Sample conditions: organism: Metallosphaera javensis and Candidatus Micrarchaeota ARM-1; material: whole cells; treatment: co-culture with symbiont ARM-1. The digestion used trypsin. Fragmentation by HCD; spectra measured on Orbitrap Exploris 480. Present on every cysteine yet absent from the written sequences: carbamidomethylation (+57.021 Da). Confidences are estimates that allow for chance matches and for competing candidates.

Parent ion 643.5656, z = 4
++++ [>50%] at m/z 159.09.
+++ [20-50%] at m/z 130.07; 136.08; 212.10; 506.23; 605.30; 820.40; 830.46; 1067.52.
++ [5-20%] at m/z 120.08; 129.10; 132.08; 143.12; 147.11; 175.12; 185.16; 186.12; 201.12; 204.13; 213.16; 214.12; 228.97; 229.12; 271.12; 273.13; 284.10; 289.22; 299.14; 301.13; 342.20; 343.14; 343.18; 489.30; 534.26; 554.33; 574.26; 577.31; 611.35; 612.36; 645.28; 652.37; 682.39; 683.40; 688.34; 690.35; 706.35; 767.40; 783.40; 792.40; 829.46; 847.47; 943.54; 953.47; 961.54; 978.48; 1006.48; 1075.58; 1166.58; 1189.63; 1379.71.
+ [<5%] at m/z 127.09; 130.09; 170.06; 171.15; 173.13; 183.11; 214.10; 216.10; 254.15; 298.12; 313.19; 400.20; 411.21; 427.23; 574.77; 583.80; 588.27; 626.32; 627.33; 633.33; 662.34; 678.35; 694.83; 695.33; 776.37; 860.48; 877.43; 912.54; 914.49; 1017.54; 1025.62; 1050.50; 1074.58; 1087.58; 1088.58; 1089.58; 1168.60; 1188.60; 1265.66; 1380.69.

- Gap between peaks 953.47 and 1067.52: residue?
  Measured gap 114.05 versus residue mass 114.04: a match to asparagine (N).

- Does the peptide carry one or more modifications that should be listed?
  Yes. Modification list: methylation on K19.

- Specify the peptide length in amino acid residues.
  20 residues.

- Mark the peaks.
  y1 +K	147.11
y2 +K[Methyl]	289.22
y4 +AE	489.30
y5 +Y	652.37
y6 +D	767.40
y7 +W	953.47
y8 +N	1067.52
y8^2	534.26
y9 +V	1166.58
y9^2	583.80
y10 +V	1265.66
y10^2	633.33
y11 +N	1379.71
y11^2	690.35
y12^2 +W	783.40
b3 +RAD	343.18
b4 +Y	506.23
b5 +V	605.30
b6 +T	706.35
b7 +N	820.40
b8 +W	1006.48
y1-H2O	129.10
y1-NH3	130.09
y3-NH3^2	201.12
y8-NH3	1050.50
b5-NH3	588.27
b6-H2O	688.34
b10-NH3^2	645.28
b11-NH3^2	694.83
a5	577.31
a7	792.40
a8	978.48
internal-NV-CO	186.12
internal-NV	214.12
internal-TN	216.10
internal-NW-CO	273.13
internal-NW	301.13
internal-NVV	313.19
internal-WNV	400.20
imm Y	136.08
imm W	159.09
b11-NH3^2 13C	695.33

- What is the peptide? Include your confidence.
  {"RADYVTNWWNVVNWDYAEK[Methyl]K": "90%"}

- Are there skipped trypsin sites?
  The number of missed sites is 1: after R1.

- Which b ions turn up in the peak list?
  b3, b4, b5, b6, b7 and b8.